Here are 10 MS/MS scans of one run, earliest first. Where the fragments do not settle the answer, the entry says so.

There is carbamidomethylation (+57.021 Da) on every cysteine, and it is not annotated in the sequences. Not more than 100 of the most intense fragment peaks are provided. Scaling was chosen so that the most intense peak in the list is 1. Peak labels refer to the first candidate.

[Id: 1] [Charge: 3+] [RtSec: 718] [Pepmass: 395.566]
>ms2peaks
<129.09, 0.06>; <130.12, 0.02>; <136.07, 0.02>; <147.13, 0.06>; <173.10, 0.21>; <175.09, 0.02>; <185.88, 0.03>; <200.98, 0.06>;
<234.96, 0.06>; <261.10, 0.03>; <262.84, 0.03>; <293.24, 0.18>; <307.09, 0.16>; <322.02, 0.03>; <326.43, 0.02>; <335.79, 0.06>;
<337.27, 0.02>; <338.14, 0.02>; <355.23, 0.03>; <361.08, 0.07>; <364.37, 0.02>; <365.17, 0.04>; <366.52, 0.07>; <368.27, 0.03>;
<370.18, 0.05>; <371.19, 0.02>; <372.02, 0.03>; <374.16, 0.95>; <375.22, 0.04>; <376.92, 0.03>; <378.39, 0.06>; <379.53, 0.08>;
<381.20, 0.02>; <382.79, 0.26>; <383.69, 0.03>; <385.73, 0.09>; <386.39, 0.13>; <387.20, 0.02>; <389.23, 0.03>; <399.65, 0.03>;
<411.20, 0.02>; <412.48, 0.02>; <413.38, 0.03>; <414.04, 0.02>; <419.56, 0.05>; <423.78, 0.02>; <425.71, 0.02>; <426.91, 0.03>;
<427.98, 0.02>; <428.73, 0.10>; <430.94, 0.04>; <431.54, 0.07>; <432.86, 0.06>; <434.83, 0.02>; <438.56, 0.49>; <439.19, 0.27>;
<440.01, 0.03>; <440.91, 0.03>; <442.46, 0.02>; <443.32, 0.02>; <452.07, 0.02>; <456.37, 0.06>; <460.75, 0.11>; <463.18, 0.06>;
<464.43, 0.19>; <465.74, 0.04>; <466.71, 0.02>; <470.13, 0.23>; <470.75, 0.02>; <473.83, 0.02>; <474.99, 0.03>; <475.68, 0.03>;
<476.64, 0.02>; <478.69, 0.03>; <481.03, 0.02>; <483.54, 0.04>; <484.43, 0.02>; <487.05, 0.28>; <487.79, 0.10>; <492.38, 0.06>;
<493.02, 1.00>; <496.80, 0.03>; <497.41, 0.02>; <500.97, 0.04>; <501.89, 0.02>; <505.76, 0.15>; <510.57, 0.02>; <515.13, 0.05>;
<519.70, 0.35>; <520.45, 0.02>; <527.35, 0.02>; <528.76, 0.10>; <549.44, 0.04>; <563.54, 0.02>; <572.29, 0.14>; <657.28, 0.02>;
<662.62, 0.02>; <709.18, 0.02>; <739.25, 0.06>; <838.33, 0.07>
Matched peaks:
- y1, 147.13
- a2, 173.10
- b5++, 307.09
- y8++, 428.73
- b9++, 470.13
- y9++, 493.02
- b10++, 519.70
- y6, 572.29
Peptide call: SLKM(ox)HGGVLVK
How sure: 0.99
Alternatives: none close

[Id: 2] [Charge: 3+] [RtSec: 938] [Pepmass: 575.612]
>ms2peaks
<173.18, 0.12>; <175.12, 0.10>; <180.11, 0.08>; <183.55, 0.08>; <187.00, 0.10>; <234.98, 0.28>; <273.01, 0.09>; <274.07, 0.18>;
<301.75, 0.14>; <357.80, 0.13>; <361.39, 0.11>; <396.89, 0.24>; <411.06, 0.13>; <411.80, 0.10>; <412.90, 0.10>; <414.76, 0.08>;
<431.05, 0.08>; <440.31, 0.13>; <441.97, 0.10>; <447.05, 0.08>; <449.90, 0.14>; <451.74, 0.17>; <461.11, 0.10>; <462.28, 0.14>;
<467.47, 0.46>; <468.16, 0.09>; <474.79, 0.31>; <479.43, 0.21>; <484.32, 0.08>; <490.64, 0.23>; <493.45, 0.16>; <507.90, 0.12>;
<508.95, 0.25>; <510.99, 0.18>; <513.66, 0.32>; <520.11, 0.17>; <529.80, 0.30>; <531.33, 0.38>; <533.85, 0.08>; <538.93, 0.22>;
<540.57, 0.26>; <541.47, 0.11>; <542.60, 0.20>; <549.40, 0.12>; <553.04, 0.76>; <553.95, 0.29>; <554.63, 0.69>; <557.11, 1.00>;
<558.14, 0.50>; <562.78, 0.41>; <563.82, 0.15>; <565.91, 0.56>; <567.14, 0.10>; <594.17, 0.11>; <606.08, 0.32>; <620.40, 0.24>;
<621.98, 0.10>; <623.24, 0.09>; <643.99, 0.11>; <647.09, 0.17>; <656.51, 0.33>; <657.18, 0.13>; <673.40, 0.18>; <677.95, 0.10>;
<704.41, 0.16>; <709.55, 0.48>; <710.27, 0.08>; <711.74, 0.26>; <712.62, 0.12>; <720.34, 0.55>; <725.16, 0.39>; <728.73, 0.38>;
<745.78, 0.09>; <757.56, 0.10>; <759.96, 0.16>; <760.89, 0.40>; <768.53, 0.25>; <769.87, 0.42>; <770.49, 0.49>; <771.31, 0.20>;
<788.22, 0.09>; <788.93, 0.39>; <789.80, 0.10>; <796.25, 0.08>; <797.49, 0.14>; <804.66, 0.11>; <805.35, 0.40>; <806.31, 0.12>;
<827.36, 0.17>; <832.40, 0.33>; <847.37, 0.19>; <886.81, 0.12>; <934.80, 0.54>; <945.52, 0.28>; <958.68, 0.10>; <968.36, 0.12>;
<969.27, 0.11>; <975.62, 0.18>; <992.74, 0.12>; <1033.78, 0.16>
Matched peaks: no assignments
Peptide call: unassigned

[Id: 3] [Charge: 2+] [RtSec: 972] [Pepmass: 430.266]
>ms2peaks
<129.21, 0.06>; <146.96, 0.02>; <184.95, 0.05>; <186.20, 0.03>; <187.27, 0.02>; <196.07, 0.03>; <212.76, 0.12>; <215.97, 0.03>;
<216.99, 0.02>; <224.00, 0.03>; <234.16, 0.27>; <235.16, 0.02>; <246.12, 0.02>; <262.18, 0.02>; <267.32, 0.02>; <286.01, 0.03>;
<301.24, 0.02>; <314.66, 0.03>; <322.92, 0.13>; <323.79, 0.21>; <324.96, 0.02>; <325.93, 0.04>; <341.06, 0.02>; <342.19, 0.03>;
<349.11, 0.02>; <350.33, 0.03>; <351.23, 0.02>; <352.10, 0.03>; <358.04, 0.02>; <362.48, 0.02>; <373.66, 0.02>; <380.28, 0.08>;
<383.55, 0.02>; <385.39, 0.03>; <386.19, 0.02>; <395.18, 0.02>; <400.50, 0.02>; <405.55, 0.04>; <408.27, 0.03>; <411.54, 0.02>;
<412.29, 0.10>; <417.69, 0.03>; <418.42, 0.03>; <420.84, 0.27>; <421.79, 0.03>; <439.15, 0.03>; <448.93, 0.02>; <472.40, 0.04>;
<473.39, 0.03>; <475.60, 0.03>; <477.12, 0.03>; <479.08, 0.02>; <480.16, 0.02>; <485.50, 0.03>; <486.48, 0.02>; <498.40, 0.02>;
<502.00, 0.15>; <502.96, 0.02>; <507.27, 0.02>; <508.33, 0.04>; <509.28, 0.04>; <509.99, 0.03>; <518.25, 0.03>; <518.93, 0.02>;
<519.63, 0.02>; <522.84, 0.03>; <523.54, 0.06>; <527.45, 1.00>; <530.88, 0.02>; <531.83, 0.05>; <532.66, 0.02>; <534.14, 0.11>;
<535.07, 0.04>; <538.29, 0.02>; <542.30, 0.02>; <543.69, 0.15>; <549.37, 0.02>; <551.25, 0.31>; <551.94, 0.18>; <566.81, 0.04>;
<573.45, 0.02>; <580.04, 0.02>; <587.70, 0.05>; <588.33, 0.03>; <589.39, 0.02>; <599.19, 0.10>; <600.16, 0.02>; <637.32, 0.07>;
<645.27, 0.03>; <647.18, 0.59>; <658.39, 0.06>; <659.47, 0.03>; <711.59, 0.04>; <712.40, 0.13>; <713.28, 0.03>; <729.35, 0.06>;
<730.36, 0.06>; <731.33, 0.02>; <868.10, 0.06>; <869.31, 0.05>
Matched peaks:
- y1, 146.96
- a2, 184.95
- b2, 212.76
- y6, 534.14
- y6 M+1, 535.07
- y7, 647.18
Peptide call: VLITAGGTK
How sure: 0.40
Alternatives: something else (0.60)

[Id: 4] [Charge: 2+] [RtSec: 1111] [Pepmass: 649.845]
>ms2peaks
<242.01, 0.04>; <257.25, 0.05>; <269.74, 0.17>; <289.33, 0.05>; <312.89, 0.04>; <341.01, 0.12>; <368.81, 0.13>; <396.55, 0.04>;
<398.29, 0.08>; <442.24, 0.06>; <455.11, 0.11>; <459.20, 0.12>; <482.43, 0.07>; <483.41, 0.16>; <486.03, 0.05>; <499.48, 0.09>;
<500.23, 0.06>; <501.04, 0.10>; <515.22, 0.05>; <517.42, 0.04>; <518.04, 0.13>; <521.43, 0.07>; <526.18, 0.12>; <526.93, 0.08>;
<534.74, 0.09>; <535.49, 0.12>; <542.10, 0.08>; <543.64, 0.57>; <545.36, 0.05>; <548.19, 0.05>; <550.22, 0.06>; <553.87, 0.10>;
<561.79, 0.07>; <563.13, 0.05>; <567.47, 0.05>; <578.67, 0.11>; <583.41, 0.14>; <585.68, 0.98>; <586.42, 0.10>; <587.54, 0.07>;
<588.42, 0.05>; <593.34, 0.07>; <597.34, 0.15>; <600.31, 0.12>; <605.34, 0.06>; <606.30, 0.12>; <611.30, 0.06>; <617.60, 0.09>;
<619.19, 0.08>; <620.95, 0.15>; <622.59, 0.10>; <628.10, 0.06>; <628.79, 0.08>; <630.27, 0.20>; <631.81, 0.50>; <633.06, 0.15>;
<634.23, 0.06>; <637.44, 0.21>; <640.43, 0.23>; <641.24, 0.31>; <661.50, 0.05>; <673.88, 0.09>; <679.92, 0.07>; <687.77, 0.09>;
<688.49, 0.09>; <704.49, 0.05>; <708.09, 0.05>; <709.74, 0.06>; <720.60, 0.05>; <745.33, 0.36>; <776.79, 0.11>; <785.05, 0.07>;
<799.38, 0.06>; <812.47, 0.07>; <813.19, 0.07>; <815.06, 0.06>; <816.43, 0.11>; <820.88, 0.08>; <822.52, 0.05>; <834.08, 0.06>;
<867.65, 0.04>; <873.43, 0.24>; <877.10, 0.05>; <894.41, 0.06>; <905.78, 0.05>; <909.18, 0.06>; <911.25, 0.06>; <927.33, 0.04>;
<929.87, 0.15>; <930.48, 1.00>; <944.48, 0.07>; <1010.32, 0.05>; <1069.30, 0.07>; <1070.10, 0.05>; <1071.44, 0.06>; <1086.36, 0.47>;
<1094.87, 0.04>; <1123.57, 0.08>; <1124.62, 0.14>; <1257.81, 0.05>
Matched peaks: no assignments
Peptide call: unknown

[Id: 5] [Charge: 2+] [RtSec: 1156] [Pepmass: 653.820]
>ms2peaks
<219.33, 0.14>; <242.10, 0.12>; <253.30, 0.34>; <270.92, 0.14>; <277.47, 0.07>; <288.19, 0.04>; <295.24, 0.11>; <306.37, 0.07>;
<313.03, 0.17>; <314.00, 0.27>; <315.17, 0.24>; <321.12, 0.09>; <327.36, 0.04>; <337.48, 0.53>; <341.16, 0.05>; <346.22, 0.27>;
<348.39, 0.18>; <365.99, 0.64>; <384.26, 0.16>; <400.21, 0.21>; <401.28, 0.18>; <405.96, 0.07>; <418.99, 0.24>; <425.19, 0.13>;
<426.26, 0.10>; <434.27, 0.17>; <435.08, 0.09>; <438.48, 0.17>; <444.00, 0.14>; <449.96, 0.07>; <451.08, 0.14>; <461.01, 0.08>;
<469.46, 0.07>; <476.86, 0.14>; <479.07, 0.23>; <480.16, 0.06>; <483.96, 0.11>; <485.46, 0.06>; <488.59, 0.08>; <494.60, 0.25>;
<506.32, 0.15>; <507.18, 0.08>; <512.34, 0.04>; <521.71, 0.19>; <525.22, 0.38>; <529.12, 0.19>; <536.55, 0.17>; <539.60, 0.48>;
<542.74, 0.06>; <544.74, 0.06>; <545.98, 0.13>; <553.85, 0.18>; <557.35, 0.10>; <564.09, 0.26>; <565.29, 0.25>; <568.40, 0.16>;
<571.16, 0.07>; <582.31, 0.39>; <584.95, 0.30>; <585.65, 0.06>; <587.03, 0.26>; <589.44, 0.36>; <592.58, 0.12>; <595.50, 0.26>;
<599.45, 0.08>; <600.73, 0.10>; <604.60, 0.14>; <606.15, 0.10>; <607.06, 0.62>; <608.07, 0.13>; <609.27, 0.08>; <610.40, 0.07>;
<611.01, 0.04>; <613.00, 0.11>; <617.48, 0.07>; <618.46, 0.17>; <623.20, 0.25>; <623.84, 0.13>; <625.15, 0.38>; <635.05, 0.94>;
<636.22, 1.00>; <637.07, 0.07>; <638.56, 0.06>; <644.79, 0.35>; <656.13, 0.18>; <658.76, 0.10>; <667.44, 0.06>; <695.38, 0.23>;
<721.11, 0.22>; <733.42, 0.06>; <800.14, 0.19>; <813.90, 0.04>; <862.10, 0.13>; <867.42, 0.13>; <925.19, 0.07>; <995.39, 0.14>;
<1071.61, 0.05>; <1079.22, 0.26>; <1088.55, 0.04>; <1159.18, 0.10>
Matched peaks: no assignments
Peptide call: no peptide assigned

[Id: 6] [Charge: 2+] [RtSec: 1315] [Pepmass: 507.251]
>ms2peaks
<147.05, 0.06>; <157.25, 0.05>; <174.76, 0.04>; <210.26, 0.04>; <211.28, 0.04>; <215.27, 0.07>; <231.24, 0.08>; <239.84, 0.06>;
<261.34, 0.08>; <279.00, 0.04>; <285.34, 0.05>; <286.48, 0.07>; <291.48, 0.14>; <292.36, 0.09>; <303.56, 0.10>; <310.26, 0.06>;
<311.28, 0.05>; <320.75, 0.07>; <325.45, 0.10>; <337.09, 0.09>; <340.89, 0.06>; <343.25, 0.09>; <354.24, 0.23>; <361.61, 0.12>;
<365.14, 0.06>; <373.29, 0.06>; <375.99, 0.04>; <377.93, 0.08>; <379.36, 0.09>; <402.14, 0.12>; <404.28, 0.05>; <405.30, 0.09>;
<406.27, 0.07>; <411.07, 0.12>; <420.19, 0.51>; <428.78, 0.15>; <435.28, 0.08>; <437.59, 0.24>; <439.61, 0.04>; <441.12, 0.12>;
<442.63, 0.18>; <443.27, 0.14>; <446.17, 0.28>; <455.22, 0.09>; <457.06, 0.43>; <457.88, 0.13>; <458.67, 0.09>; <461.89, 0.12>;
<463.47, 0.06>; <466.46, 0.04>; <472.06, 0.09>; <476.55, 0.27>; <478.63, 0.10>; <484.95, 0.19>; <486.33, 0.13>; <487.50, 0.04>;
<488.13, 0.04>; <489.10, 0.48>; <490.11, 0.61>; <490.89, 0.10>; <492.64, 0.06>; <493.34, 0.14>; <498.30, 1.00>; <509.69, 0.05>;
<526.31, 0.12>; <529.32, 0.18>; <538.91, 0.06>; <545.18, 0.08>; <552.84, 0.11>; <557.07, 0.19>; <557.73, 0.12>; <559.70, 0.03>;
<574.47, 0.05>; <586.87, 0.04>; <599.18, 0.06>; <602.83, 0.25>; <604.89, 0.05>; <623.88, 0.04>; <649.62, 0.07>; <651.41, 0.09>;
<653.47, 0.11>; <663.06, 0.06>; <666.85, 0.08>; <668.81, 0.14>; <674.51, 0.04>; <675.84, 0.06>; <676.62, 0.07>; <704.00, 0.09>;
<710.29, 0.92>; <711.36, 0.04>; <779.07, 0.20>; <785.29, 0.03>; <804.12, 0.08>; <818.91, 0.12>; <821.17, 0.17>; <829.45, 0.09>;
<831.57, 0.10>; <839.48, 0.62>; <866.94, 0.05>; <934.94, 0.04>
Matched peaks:
- y7++, 420.19
- y3, 457.06
- y3 M+1, 457.88
- parent-H2O++, 498.30
- b6, 557.07
- b7, 704.00
- y6, 710.29
- y6 M+1, 711.36
- y7, 839.48
Peptide call: SSEGPVFYK
How sure: 0.95
Alternatives: none close

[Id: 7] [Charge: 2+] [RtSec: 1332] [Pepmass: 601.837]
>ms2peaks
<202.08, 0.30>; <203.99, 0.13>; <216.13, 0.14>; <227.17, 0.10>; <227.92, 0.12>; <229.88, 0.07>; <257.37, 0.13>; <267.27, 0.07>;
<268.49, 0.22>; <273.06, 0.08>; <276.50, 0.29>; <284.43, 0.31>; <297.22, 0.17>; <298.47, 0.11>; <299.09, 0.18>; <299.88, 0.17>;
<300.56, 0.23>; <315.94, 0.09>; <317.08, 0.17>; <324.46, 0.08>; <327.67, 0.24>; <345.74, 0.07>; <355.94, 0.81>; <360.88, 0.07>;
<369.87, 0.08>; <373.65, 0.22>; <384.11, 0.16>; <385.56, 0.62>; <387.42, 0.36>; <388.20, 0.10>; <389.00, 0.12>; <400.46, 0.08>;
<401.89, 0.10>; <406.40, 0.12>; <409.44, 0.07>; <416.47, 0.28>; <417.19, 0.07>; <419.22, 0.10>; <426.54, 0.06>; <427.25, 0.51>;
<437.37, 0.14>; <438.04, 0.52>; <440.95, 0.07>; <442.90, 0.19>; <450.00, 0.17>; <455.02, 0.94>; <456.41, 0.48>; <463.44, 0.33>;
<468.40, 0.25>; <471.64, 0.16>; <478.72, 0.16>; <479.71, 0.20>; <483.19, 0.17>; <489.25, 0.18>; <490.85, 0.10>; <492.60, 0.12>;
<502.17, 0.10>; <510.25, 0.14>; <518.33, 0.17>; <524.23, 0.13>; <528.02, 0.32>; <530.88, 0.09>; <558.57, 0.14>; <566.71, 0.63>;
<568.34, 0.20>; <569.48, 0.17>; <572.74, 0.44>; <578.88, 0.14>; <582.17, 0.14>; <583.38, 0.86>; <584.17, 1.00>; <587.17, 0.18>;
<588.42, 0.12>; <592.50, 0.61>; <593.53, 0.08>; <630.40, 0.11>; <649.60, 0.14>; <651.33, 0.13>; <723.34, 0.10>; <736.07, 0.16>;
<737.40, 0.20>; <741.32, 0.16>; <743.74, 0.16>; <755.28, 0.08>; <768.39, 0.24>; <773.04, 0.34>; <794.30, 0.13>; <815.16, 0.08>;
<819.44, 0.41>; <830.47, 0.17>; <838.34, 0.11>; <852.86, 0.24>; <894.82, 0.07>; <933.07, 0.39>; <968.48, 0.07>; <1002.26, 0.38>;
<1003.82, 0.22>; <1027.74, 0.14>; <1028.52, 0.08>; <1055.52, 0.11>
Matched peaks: no assignments
Peptide call: not identified

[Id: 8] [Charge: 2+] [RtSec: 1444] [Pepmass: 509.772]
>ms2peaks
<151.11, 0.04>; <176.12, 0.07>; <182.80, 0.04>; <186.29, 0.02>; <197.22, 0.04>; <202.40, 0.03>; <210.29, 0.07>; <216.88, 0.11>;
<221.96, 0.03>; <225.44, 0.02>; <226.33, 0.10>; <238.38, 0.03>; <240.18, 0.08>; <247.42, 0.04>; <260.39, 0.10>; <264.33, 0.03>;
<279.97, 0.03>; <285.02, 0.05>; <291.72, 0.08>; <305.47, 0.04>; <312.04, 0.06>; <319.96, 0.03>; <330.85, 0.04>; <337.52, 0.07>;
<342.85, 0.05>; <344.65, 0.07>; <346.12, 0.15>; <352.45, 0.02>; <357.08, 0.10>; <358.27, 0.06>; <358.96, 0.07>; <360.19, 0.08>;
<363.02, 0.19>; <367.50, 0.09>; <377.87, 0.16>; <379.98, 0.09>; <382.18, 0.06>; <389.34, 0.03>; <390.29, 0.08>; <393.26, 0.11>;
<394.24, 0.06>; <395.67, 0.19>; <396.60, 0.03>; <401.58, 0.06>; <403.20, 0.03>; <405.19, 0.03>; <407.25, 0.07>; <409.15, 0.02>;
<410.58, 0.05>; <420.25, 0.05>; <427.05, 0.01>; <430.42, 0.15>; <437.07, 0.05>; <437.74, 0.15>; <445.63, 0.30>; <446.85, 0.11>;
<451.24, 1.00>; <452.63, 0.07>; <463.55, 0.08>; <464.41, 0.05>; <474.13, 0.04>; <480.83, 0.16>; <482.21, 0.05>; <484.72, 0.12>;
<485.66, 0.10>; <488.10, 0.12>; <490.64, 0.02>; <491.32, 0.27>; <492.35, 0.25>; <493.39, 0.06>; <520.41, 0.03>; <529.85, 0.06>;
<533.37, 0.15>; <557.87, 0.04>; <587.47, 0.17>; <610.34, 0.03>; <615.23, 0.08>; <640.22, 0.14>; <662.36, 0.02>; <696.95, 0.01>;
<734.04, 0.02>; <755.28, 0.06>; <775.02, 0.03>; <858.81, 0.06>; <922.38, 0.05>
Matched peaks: no assignments
Peptide call: none found

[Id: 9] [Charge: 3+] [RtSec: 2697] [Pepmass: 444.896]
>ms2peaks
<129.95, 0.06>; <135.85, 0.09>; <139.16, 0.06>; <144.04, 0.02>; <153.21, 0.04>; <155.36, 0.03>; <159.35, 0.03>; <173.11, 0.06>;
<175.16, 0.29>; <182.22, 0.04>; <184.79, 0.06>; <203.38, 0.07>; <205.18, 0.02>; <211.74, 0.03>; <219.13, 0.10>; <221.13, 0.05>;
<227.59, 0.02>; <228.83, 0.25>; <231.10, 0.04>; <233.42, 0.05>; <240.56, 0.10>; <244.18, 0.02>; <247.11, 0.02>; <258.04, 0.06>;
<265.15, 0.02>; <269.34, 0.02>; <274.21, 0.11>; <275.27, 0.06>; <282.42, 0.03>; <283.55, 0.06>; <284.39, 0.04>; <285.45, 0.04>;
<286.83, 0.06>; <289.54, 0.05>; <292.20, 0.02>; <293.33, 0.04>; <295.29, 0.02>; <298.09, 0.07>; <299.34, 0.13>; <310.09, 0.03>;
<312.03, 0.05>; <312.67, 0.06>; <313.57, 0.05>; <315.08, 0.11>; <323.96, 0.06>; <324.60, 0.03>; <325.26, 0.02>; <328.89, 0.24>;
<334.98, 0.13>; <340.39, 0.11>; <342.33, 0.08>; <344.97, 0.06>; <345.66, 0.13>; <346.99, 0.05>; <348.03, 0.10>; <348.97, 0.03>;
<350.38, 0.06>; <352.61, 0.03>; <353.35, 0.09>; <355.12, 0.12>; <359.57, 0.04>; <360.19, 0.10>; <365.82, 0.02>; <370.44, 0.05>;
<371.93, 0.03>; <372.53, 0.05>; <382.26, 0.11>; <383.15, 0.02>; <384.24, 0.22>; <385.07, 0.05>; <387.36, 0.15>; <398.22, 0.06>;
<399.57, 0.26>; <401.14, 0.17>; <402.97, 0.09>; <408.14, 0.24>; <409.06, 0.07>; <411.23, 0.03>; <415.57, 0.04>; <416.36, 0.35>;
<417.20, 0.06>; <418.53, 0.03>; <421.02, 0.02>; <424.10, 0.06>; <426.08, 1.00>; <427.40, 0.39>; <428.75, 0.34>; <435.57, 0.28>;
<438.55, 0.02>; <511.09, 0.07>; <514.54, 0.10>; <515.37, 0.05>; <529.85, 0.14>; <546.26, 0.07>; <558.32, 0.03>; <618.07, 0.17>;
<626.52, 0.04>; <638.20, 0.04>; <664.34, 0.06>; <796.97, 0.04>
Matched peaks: no assignments
Peptide call: none found

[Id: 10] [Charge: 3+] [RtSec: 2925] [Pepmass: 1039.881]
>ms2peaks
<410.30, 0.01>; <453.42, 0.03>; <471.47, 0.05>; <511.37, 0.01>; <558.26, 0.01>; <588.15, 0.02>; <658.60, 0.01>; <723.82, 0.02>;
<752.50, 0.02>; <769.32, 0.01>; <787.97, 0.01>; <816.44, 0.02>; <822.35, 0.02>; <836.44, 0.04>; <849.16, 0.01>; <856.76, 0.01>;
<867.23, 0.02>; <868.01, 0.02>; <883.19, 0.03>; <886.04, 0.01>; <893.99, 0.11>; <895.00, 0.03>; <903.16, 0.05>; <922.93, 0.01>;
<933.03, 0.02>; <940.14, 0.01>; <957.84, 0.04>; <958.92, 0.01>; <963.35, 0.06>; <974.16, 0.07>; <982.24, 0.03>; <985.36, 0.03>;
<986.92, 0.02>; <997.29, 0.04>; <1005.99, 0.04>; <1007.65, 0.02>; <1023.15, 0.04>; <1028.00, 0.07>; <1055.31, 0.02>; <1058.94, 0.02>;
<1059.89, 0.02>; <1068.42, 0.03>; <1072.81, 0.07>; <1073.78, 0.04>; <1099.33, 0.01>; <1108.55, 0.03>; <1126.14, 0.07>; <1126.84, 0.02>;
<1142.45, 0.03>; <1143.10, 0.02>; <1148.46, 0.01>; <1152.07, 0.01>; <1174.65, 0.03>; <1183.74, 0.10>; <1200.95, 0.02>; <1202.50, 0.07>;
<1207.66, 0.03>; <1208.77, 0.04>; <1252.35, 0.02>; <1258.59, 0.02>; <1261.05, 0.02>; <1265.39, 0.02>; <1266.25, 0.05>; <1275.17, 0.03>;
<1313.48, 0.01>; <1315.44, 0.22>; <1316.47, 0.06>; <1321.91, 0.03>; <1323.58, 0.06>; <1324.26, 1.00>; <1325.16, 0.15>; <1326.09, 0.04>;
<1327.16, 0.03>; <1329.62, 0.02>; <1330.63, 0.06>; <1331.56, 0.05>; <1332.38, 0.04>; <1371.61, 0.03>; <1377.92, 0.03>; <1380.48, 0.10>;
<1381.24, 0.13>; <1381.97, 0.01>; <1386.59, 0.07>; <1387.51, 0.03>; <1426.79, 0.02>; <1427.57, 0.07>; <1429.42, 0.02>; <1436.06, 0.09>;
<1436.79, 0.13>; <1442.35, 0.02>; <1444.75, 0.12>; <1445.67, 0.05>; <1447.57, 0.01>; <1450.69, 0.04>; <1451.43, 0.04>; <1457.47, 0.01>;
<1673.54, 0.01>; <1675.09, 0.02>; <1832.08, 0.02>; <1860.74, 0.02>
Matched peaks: no assignments
Peptide call: not identified

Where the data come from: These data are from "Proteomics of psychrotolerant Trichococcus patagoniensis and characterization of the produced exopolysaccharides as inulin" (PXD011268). Organism of origin: Trichococcus patagoniensis. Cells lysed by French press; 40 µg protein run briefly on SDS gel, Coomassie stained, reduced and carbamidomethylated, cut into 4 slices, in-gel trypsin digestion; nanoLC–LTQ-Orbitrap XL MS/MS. Sample conditions: strain: DSM 18806T; material: cells; treatment: growth at 30 °C; extract: French press lysate, in-gel tryptic digest; fraction: gel slice b. The protease used was trypsin. Fragmentation used: CID. Fragments were measured at unit resolution, so match them within 0.5 m/z.